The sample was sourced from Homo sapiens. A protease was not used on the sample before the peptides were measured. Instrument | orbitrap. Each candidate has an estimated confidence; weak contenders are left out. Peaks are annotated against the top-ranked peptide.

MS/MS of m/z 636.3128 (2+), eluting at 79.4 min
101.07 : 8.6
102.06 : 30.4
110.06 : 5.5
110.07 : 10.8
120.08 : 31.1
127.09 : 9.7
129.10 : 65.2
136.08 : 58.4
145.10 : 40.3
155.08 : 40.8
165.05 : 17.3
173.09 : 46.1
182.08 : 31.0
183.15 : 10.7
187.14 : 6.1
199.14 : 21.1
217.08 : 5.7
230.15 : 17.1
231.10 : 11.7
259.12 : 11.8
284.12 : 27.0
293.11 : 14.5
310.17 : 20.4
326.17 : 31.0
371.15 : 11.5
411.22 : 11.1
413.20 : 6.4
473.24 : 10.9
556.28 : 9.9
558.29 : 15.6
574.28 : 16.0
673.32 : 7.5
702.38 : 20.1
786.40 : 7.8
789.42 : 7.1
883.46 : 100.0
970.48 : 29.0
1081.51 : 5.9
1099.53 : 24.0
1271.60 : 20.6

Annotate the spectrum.
y1 +Y at 182.08, y2 +K at 310.17, y3 +T at 411.22, y4 +F at 558.29, y5 +D at 673.32, y6 +L at 786.40, y7 +P at 883.46, y8 +S at 970.48, y9 +E at 1099.53, b2 +AT at 173.09, y9-H2O at 1081.51, b2-H2O at 155.08, b3-H2O at 284.12, b4-H2O at 371.15, a2 at 145.10, int. ES at 217.08, int. TK at 230.15, int. TE at 231.10, int. PLD at 326.17, int. SPLD at 413.20, int. PLDF at 473.24, int. PLDFT at 574.28, int. PLDFTK at 702.38, immonium E at 102.06, immonium F at 120.08, immonium Y at 136.08

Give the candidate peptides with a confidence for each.
  ATESPLDFTKY	0.99

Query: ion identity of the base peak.
mz=883.46; ion=y7; description=the last 7 residues (PLDFTKY), charge 1+